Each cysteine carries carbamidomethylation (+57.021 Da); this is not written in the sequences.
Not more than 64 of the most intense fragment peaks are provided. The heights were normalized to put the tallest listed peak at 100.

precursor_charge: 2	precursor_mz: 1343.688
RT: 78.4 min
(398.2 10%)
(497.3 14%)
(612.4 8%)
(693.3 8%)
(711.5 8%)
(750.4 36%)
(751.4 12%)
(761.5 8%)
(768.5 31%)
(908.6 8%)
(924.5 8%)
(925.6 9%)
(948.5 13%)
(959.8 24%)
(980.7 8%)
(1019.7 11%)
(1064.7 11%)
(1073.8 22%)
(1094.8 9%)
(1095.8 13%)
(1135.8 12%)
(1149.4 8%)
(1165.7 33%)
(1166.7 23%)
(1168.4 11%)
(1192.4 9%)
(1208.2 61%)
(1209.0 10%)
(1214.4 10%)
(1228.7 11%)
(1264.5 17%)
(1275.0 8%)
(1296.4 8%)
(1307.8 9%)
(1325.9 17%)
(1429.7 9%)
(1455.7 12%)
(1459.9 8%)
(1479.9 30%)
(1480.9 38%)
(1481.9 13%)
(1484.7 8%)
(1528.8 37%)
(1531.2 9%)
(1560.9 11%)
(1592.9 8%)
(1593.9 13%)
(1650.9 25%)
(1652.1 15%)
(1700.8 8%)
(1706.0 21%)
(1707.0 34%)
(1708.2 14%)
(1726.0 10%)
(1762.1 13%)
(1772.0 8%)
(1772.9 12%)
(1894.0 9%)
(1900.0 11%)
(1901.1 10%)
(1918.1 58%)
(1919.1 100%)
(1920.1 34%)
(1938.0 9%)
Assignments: none
Candidate: unidentified

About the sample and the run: The sample is from Cutibacterium granulosum DSM 20700. Proteolysis was carried out with trypsin. Tandem mass spectra were obtained on Orbitrap Fusion Lumos by means of CID fragmentation. Expect fragment mass errors of up to 0.5 m/z.